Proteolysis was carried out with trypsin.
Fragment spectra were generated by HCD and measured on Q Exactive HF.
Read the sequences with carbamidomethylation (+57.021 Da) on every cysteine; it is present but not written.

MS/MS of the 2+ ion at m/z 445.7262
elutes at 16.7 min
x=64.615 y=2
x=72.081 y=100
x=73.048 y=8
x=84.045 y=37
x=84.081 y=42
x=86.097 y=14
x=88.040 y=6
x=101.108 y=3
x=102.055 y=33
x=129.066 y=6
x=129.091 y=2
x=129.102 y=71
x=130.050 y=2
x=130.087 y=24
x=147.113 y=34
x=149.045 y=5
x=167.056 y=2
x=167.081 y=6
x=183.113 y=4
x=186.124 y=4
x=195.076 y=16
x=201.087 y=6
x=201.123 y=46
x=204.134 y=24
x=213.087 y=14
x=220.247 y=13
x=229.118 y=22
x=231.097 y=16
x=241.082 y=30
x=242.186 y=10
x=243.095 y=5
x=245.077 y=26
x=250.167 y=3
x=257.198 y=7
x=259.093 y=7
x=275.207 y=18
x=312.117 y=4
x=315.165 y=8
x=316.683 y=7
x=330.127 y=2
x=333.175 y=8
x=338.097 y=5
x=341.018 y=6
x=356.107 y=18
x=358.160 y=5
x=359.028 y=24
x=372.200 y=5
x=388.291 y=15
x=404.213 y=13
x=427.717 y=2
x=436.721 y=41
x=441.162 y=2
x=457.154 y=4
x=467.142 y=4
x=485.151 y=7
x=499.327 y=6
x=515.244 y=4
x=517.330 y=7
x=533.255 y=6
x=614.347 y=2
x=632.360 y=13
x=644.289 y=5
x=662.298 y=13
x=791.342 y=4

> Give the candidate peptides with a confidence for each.
EEDELKK
Estimated probability: 99%

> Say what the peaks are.
m/z 84.045: immonium E-H2O
m/z 84.081: immonium K-NH3
m/z 86.097: immonium L/I
m/z 88.040: immonium D
m/z 101.108: immonium K
m/z 102.055: a1
m/z 129.102: y1-H2O
m/z 130.087: y1-NH3
m/z 147.113: y1
m/z 231.097: a2
m/z 241.082: b2-H2O
m/z 250.167: y4-H2O²⁺
m/z 257.198: y2-H2O
m/z 259.093: b2
m/z 275.207: y2
m/z 316.683: y5²⁺
m/z 356.107: b3-H2O
m/z 358.160: internal DEL
m/z 372.200: y6-H2O²⁺
m/z 388.291: y3
m/z 436.721: prec-H2O²⁺
m/z 485.151: b4-H2O
m/z 499.327: y4-H2O
m/z 517.330: y4
m/z 614.347: y5-H2O
m/z 632.360: y5